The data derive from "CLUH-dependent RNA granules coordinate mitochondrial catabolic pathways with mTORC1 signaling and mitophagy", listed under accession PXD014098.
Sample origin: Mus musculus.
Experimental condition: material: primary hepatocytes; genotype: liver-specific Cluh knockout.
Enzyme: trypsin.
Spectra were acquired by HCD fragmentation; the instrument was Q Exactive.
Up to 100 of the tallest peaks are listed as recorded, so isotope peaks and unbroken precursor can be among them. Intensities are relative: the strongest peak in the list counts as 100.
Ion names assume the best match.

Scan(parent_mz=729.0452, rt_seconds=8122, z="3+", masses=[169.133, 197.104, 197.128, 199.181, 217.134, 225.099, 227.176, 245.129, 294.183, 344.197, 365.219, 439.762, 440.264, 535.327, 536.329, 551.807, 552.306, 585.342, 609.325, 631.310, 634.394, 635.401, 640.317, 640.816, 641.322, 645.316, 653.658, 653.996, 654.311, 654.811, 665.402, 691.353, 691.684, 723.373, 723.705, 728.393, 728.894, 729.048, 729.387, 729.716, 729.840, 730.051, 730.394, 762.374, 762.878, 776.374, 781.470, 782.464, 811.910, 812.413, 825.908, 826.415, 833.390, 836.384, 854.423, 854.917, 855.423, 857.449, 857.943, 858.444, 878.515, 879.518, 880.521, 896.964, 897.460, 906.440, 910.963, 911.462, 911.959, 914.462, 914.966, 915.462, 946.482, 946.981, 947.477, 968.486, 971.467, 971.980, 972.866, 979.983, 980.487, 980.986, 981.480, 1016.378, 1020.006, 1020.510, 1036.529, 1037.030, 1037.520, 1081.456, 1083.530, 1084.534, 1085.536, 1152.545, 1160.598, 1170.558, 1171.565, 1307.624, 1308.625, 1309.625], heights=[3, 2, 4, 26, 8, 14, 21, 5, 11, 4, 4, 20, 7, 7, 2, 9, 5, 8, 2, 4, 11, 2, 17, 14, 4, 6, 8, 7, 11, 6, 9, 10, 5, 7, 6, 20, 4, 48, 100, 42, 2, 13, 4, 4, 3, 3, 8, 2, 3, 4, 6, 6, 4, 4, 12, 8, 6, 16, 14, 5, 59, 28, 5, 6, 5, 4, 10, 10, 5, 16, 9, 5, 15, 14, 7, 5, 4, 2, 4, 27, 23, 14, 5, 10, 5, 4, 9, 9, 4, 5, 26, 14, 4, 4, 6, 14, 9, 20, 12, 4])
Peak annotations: 294.183 -> y(2) +FK; 365.219 -> y(3) +A; 535.327 -> y(5) +GL; 634.394 -> y(6) +V; 781.470 -> y(7) +F; 878.515 -> y(8) +P; 439.762 -> y(8)++; 551.807 -> y(10)++ +SH; 609.325 -> y(11)++ +D; 857.449 -> y(15)++; 914.462 -> y(16)++ +N; 979.983 -> y(17)++ +M; 653.658 -> y(17)+++; 1036.529 -> y(18)++ +L; 691.353 -> y(18)+++; 227.176 -> b(2) +IL; 1083.530 -> b(9); 1170.558 -> b(10) +S; 1307.624 -> b(11) +H; 654.311 -> b(11)++; 776.374 -> b(13)++ +PF; 825.908 -> b(14)++ +V; 854.423 -> b(15)++ +G; 910.963 -> b(16)++ +L; 946.482 -> b(17)++ +A; 1020.006 -> b(18)++ +F; 971.467 -> y(17)-NH3++; 1152.545 -> b(10)-H2O; 645.316 -> b(11)-H2O++; 199.181 -> a(2); 723.373 -> parent-NH3+++; 729.048 -> parent+++; 197.104 -> int(SH-CO); 217.134 -> int(PF-CO); 225.099 -> int(SH); 245.129 -> int(PF); 344.197 -> int(PFV); 585.342 -> int(PFVGLA); 440.264 -> y(8)++ iso1; 536.329 -> y(5) iso1; 552.306 -> y(10)++ iso1; 635.401 -> y(6) iso1; 653.996 -> y(17)+++ iso1; 654.811 -> b(11)++ iso1; 691.684 -> y(18)+++ iso1; 723.705 -> parent-NH3+++ iso1; 729.387 -> parent+++ iso1; 729.716 -> parent+++ iso2; 730.051 -> parent+++ iso3; 826.415 -> b(14)++ iso1; 854.917 -> b(15)++ iso1; 855.423 -> b(15)++ iso2; 857.943 -> y(15)++ iso1; 858.444 -> y(15)++ iso2; 879.518 -> y(8) iso1; 880.521 -> y(8) iso2; 911.462 -> b(16)++ iso1; 911.959 -> b(16)++ iso2; 914.966 -> y(16)++ iso1; 915.462 -> y(16)++ iso2; 946.981 -> b(17)++ iso1; 947.477 -> b(17)++ iso2; 980.487 -> y(17)++ iso1; 980.986 -> y(17)++ iso2; 981.480 -> y(17)++ iso3; 1020.510 -> b(18)++ iso1; 1037.030 -> y(18)++ iso1; 1084.534 -> b(9) iso1; 1085.536 -> b(9) iso2; 1171.565 -> b(10) iso1; 1308.625 -> b(11) iso1; 1309.625 -> b(11) iso2
Sequence: ILMNPQRDDSHPFVGLAFK
Match probability: 0.99
Formula: C99H153N27O27S | Monoisotopic mass: 2184.1150 Da | Error: -0.6 ppm | Cleavages seen: 15 of 18 | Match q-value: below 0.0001 | Observed mass: 2184.114 Da | Order taken from the database: P5-D8